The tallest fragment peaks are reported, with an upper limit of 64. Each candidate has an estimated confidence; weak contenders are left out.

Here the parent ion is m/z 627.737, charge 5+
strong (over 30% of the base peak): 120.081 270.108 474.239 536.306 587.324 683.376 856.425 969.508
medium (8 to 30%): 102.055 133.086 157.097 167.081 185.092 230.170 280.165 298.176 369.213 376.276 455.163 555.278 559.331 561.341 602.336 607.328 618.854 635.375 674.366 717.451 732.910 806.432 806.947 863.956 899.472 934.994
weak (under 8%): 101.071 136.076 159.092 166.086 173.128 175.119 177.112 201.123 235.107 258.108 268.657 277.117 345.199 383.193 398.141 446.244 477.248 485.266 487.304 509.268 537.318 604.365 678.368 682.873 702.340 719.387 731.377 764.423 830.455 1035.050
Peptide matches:
#1 [+229.1629]-DELPGDLPSLAADFVEDK[+229.1629]EVC[+57.0215]K[+229.1629] | confident
Mods: a TMT 6/10/11-plex tag on the N-terminus, a TMT 6/10/11-plex tag on K18, carbamidomethylation on C21 and a TMT 6/10/11-plex tag on K22; Calculated mass: 3133.6462 Da; Cleavages seen: 17 of 21; Organism: Canis lupus
Ions assigned:
120.08  F immonium
856.43  b6
587.32  b3
536.31  y2
683.38  y7++
270.11  int PGD
474.24  b2
969.51  b7
230.17  whole tag
376.28  y1
561.34  y5++
618.85  y6++
167.08  int PS-H2O
732.91  y8++
185.09  int PS
280.17  int LPS-H2O
555.28  int PSLAAD
899.47  y11++
863.96  y10++
934.99  y12++
102.06  E immonium
635.38  y3
602.34  int EDK[+229.1629]
369.21  int PSLA
674.37  y7-H2O++
298.18  int LPS
559.33  a3
157.10  int PS-CO
731.38  int EDK[+229.1629]E
345.20  b1
201.12  int SL
446.24  a2
764.42  y4
258.11  int AAD
1035.05  y14++
383.19  int LPGD
268.66  y2++
173.13  int SL-CO
487.30  int K[+229.1629]E

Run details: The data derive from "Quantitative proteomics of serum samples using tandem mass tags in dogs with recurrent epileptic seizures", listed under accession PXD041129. The sample is from Canis lupus. Conditions of this sample: material: serum. Cleaved with trypsin. Analysis was carried out on Q Exactive.